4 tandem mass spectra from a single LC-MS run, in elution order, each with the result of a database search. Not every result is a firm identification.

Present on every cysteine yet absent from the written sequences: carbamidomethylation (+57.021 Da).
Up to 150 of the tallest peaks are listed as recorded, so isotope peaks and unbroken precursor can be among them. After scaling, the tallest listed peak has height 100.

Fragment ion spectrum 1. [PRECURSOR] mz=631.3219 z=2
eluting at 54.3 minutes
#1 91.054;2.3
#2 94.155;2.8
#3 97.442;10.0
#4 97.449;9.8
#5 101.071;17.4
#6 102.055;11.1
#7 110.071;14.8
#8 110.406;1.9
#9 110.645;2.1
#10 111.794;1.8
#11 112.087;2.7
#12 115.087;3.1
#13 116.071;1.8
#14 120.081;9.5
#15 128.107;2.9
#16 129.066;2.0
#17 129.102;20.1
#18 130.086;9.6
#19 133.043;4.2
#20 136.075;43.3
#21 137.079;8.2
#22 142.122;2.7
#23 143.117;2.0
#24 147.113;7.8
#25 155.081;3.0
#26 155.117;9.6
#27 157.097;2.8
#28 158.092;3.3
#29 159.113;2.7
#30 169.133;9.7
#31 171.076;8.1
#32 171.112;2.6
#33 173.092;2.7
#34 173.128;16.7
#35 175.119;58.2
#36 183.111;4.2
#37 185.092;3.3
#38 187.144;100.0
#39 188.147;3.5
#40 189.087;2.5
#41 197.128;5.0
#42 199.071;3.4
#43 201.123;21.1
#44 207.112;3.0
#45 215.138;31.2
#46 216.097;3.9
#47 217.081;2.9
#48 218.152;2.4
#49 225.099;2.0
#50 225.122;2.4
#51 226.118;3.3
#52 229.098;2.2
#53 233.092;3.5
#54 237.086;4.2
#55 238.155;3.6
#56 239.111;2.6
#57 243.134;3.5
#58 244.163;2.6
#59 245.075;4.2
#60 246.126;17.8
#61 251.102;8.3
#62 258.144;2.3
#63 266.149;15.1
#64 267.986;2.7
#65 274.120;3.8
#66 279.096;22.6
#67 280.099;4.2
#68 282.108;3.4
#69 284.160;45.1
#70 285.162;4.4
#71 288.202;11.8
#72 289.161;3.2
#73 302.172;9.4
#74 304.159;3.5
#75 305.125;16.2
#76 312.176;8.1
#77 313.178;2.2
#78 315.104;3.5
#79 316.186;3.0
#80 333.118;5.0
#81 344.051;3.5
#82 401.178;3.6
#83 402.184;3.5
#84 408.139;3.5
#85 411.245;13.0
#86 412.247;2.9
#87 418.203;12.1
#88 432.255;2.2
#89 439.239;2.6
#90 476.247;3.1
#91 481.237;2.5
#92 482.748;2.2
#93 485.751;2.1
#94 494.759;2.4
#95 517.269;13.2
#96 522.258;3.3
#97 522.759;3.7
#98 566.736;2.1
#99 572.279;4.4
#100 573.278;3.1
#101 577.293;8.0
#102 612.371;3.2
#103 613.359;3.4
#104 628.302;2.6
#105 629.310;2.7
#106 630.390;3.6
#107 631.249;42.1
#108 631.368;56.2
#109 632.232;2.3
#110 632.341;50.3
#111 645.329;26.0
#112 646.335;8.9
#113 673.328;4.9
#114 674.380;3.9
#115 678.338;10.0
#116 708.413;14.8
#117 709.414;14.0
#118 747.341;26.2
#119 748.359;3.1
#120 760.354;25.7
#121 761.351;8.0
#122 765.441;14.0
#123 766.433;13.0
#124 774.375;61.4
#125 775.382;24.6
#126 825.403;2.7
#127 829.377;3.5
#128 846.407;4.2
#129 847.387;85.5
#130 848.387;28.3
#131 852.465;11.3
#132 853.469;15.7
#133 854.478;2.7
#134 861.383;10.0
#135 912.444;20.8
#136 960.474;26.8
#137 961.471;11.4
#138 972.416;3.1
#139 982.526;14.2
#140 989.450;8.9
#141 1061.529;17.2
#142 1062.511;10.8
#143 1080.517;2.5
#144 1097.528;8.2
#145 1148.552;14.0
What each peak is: 175.119 -> y1; 304.159 -> y2; 418.203 -> y3; 517.269 -> y4; 645.329 -> y5; 760.354 -> y6; 847.387 -> y7; 960.474 -> y8; 1061.529 -> y9; 1148.552 -> y10; 201.123 -> b2; 302.172 -> b3; 158.092 -> y1-NH3; 401.178 -> y3-NH3; 628.302 -> y5-NH3; 829.377 -> y7-H2O; 522.258 -> y9-H2O^2; 183.111 -> b2-H2O; 284.160 -> b3-H2O; 173.128 -> a2; 101.071 -> immonium Q; 112.087 -> immonium R-NH3; 285.162 -> b3-H2O isotope; 522.759 -> y9-H2O^2 isotope; 646.335 -> y5 isotope; 761.351 -> y6 isotope; 848.387 -> y7 isotope; 961.471 -> y8 isotope
Call: LSTLSDQVNQ[+0.9840]R (firm)

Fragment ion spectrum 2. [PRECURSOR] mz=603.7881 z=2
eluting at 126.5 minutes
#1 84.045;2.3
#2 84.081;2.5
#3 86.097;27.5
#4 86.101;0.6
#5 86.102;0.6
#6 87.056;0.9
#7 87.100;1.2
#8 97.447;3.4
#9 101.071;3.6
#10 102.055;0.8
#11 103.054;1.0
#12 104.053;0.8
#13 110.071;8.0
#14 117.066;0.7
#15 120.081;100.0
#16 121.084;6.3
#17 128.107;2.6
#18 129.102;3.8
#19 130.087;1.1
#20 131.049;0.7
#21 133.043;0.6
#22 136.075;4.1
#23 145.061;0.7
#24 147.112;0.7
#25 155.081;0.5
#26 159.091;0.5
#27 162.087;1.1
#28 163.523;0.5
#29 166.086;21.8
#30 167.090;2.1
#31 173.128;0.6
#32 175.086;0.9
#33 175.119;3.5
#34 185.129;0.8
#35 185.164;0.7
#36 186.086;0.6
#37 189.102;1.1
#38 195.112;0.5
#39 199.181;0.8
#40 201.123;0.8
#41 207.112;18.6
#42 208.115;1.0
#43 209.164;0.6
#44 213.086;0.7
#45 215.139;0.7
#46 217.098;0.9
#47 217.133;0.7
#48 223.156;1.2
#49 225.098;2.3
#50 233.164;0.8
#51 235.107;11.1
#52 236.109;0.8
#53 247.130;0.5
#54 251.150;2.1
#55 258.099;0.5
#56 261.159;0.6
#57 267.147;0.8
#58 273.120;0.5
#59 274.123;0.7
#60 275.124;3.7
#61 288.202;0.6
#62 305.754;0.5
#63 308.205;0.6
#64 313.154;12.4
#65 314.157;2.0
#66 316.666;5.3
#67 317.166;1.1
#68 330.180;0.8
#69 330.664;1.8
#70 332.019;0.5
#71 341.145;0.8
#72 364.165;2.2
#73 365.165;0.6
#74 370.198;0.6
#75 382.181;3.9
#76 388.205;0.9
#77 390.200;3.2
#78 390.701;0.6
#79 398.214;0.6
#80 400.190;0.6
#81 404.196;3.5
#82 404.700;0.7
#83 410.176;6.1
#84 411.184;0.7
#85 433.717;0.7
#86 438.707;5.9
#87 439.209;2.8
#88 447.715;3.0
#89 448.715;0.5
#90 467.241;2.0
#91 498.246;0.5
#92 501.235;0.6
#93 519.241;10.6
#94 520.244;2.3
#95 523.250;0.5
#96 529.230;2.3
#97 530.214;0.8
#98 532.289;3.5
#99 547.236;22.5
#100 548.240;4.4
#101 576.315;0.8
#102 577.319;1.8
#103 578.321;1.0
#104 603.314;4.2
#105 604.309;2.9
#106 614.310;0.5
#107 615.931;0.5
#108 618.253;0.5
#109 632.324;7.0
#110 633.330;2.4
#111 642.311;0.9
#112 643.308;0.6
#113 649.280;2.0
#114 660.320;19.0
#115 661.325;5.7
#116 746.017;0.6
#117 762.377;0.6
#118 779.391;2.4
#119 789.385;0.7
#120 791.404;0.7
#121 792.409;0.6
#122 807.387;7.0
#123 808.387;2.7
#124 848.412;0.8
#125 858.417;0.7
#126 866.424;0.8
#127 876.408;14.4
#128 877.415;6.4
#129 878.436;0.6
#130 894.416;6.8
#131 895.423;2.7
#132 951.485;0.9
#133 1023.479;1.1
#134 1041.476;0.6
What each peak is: 166.086 -> y1; 313.154 -> y2; 400.190 -> y3; 145.061 -> b2; 273.120 -> b3; 410.176 -> b4; 547.236 -> b5; 274.123 -> b5^2; 660.320 -> b6; 330.664 -> b6^2; 807.387 -> b7; 404.196 -> b7^2; 894.416 -> b8; 447.715 -> b8^2; 779.391 -> y6-H2O; 390.200 -> y6-H2O^2; 523.250 -> y8-NH3^2; 529.230 -> b5-H2O; 530.214 -> b5-NH3; 642.311 -> b6-H2O; 789.385 -> b7-H2O; 876.408 -> b8-H2O; 438.707 -> b8-H2O^2; 1023.479 -> b9-H2O; 117.066 -> a2; 382.181 -> a4; 519.241 -> a5; 632.324 -> a6; 866.424 -> a8; 186.086 -> GQ internal; 207.112 -> FS-CO internal; 217.098 -> FS-H2O internal; 223.156 -> HI-CO internal; 233.164 -> IF-CO internal; 235.107 -> FS internal; 247.130 -> HH-CO internal; 251.150 -> HI internal; 261.159 -> IF internal; 275.124 -> HH internal; 398.214 -> HIF internal; 84.045 -> immonium Q-NH3; 86.097 -> immonium L/I; 101.071 -> immonium Q; 110.071 -> immonium H; 120.081 -> immonium F; 121.084 -> immonium F isotope; 167.090 -> y1 isotope; 208.115 -> FS-CO internal isotope; 236.109 -> FS internal isotope; 314.157 -> y2 isotope; 390.701 -> y6-H2O^2 isotope; 404.700 -> b7^2 isotope; 439.209 -> b8-H2O^2 isotope; 520.244 -> a5 isotope; 548.240 -> b5 isotope; 633.330 -> a6 isotope; 661.325 -> b6 isotope; 808.387 -> b7 isotope; 877.415 -> b8-H2O isotope; 895.423 -> b8 isotope
Call: SGQHHIFSFF (firm)

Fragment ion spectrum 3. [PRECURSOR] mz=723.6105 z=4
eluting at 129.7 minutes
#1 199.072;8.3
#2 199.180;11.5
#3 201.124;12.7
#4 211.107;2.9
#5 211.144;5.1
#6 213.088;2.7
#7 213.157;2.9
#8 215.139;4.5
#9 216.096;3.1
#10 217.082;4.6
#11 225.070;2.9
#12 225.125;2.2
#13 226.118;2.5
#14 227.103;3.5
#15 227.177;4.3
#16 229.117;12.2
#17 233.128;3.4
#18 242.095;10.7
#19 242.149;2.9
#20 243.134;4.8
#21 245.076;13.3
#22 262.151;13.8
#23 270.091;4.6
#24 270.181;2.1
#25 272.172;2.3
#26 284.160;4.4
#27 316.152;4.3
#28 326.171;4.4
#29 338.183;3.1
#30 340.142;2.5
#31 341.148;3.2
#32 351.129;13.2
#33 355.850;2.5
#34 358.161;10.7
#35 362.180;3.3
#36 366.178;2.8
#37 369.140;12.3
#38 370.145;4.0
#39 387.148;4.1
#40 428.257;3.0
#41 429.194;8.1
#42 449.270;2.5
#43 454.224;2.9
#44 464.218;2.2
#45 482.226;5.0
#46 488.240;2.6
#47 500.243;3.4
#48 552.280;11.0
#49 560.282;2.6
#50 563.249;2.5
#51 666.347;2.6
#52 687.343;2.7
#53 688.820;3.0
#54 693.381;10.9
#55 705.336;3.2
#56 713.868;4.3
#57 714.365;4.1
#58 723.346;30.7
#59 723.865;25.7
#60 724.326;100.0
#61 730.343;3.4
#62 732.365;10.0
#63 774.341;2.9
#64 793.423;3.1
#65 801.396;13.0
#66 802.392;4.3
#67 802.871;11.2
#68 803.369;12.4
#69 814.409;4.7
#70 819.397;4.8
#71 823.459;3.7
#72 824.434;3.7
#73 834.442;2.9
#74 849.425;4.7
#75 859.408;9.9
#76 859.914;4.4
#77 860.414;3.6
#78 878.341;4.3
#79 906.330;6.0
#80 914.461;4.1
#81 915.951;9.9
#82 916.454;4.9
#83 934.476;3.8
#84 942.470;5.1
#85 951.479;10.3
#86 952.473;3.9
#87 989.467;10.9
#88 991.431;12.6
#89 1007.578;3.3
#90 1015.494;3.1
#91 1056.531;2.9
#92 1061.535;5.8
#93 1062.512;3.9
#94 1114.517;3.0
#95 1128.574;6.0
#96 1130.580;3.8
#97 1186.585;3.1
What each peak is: 989.467 -> y8; 688.820 -> y12^2; 802.871 -> y14^2; 859.408 -> y15^2; 915.951 -> y16^2; 951.479 -> y17^2; 1186.585 -> y21^2; 217.082 -> b2; 199.072 -> b2-H2O; 387.148 -> b4-H2O; 500.243 -> b5-H2O; 942.470 -> b18-NH3^2; 803.369 -> y14^2 isotope; 859.914 -> y15^2 isotope; 860.414 -> y15^2 2nd isotope; 916.454 -> y16^2 isotope
Call: ESTSLLDELALINNGSDKGNEQEKER via the M+2 peak (good)

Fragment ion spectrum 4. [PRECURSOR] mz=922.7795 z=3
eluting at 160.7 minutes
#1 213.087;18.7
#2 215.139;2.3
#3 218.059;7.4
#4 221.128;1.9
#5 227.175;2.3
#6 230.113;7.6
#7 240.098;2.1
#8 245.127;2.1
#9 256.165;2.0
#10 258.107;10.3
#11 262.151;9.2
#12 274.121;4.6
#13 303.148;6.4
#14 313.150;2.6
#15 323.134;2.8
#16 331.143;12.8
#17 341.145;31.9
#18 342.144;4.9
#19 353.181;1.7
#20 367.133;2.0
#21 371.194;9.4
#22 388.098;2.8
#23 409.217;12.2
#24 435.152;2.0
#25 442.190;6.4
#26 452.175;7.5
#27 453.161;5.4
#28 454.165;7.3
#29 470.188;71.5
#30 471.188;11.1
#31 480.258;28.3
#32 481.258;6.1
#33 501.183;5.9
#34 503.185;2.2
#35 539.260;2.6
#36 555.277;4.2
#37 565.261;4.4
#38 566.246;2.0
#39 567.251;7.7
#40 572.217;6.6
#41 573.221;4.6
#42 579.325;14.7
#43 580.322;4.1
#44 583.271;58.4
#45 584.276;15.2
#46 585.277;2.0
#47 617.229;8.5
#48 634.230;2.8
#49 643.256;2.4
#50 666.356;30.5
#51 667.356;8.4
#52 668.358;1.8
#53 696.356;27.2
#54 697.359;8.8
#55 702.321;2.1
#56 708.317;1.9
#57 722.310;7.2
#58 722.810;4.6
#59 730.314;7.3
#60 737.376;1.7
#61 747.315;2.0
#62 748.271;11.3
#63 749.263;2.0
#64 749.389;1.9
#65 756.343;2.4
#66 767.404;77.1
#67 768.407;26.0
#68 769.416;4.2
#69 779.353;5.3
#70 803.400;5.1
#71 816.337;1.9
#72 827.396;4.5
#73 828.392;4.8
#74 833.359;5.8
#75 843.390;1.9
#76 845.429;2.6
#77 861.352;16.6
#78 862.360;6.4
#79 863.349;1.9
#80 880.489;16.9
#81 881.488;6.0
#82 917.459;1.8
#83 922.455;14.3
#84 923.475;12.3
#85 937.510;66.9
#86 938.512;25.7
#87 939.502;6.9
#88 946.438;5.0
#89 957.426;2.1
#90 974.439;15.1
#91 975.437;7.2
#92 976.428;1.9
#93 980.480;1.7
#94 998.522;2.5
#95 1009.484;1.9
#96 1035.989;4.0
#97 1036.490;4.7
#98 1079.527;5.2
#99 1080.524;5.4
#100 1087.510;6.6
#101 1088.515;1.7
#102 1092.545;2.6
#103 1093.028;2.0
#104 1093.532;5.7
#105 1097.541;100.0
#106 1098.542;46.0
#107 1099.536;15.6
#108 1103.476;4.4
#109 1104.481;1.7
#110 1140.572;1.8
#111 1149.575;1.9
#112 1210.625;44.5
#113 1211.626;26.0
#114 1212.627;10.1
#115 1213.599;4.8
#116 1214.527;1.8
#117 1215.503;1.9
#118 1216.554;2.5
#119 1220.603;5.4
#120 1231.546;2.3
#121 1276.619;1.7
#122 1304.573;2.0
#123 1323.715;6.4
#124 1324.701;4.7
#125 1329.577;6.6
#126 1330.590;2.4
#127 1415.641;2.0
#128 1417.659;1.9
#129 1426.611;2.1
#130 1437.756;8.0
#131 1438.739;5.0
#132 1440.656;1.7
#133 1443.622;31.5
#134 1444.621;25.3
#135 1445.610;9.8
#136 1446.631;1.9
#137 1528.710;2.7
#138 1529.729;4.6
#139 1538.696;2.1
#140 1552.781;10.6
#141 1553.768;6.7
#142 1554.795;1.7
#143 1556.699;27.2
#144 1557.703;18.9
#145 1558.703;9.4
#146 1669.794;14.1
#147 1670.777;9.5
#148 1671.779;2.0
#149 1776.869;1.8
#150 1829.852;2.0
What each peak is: 262.151 -> y2; 409.217 -> y3; 480.258 -> y4; 579.325 -> y5; 666.356 -> y6; 767.404 -> y7; 880.489 -> y8; 937.510 -> y9; 1097.541 -> y10; 1210.625 -> y11; 1323.715 -> y12; 1437.756 -> y13; 1552.781 -> y14; 845.429 -> y15^2; 1776.869 -> y16; 1035.989 -> y18^2; 1213.599 -> y21^2; 213.087 -> b2; 341.145 -> b3; 470.188 -> b4; 583.271 -> b5; 696.356 -> b6; 827.396 -> b7; 1329.577 -> b11; 1443.622 -> b12; 722.310 -> b12^2; 1556.699 -> b13; 1669.794 -> b14; 245.127 -> y2-NH3; 749.389 -> y7-H2O; 1079.527 -> y10-H2O; 1080.524 -> y10-NH3; 1140.572 -> y20-NH3^2; 323.134 -> b3-H2O; 452.175 -> b4-H2O; 453.161 -> b4-NH3; 565.261 -> b5-H2O; 566.246 -> b5-NH3; 1538.696 -> b13-H2O; 313.150 -> a3; 442.190 -> a4; 555.277 -> a5; 668.358 -> a6; 1528.710 -> a13; 215.139 -> IT internal; 218.059 -> CG internal; 227.175 -> LL internal; 230.113 -> QE-CO internal; 240.098 -> QE-H2O internal; 258.107 -> QE internal; 274.121 -> IC internal; 331.143 -> ICG internal; 353.181 -> QEL-H2O internal; 367.133 -> HDN internal; 371.194 -> QEL internal; 454.165 -> SHDN internal; 503.185 -> YSHD internal; 471.188 -> b4 isotope; 481.258 -> y4 isotope; 584.276 -> b5 isotope; 585.277 -> b5 2nd isotope; 667.356 -> y6 isotope; 697.359 -> b6 isotope; 722.810 -> b12^2 isotope; 768.407 -> y7 isotope; 769.416 -> y7 2nd isotope; 828.392 -> b7 isotope; 881.488 -> y8 isotope; 938.512 -> y9 isotope; 1036.490 -> y18^2 isotope; 1098.542 -> y10 isotope; 1099.536 -> y10 2nd isotope; 1211.626 -> y11 isotope; 1212.627 -> y11 2nd isotope; 1330.590 -> b11 isotope; 1444.621 -> b12 isotope; 1557.703 -> b13 isotope; 1558.703 -> b13 2nd isotope
Call: [+26.0157]-ADQELLMYSHDNIICGITSVAFSR (fair)

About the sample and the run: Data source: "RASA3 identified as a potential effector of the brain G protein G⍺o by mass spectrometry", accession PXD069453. The analysed material came from Mus musculus. Whole brain lysate pretreated with GDP or GTPγS; anti-Gαo or control IgG crosslinked-bead IP; short SDS-PAGE gel plug, in-gel trypsin digestion; nanoACQUITY UPLC C18, Q Exactive Plus DDA HCD. The sample was digested using trypsin. Run on Q Exactive Plus, fragmented with HCD.